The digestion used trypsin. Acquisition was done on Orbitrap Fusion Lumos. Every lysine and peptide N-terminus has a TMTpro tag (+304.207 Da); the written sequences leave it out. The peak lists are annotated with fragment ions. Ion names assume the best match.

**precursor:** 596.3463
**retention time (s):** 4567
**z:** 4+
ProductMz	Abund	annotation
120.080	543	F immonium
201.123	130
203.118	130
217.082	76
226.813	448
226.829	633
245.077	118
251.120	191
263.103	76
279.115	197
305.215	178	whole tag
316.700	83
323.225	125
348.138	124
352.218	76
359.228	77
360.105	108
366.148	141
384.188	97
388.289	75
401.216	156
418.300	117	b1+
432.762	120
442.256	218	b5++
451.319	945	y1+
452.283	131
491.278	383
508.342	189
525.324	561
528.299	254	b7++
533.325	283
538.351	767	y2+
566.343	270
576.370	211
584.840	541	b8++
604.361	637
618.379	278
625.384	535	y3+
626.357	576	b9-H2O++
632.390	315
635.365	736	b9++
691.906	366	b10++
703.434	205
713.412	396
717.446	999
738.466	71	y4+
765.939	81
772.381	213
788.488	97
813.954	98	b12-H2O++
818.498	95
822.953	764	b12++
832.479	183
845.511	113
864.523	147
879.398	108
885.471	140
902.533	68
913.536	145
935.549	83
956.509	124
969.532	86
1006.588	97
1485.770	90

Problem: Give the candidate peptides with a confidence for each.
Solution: {"LGRHDATITLFDLSSK": "99%"}
Probable second peptide in the scan: EVVAQAIEELPER, 3+, precursor 596.33. Ions: y3+ 401.216, b2+ 533.325, b3+ 632.390, b4+ 703.434, y6+ 772.381, y7+ 885.471, y8+ 956.509